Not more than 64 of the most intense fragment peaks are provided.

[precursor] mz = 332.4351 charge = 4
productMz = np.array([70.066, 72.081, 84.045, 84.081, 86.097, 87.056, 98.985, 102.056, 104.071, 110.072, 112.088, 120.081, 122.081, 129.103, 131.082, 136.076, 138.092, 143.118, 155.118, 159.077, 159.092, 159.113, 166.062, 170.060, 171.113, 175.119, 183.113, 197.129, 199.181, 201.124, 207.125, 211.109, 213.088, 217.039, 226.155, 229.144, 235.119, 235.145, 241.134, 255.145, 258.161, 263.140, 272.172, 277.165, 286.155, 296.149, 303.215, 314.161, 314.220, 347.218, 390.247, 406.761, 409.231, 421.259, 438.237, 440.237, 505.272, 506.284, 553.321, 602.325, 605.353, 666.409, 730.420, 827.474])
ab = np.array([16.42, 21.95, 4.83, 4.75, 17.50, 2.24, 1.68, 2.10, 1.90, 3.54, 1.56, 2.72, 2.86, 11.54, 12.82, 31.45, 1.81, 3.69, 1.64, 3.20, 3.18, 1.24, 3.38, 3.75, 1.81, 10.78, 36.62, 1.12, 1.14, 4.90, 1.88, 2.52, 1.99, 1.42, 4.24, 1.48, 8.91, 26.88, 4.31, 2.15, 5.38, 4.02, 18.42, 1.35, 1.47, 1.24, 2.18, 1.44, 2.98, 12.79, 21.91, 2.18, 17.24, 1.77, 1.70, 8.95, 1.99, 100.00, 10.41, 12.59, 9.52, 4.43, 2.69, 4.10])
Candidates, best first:
1) WVVDPKPDSKR [0.99]
PTMs: none
Elemental formula: C60H95N17O17
Theoretical neutral mass: 1325.7092 Da
Precursor mass error: +1.6 ppm
Protein's organism: Homo sapiens
Precursor neutral mass: 1325.711 Da
Stretches of unproven order: W1-V2, V3-D4
What each peak is: 70.066 (Imm-P), 72.081 (Imm-V), 84.081 (Imm-K-NH3), 112.088 (Imm-R-NH3), 159.092 (Imm-W), 175.119 (y1), 258.161 (a2), 286.155 (b2), 303.215 (y2), 390.247 (y3), 505.272 (y4), 602.325 (y5), 730.420 (y6), 827.474 (y7)

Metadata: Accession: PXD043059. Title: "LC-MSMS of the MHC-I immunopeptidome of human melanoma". Source organism: Homo sapiens. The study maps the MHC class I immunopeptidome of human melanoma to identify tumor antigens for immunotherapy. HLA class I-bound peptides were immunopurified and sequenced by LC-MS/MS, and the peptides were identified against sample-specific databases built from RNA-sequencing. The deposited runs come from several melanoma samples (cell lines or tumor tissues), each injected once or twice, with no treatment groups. The sample: extract: MHC class I immunoprecipitated peptides. No protease digestion was performed before the peptides were measured. MS/MS acquired on orbitrap.